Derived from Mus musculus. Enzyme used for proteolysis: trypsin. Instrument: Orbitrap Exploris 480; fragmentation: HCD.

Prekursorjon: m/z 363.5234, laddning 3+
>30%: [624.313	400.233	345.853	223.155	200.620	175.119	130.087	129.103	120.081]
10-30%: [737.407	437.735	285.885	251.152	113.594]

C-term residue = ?
The residue is arginine (R).

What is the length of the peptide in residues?
The peptide has 9 residues.

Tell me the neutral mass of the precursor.
The neutral mass is 1087.548 Da, from (m/z − 1.00728) × 3.

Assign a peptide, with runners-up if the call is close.
1. (+42.01)-ATHLSHPQR (98%)

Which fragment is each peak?
y3 (400.233); y3^2 (200.620); y1 (175.119); y5 (624.313); int. HL-28 (223.155); y6 (737.407); int. HL (251.152); y7^2 (437.735)

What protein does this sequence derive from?
Protein unc-13 homolog D (Unc13d, B2RUP2), residues 2 to 10.

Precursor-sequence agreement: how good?
With a calculated m/z of 363.5247, the error comes to -3.6 ppm.

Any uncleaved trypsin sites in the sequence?
Zero missed sites.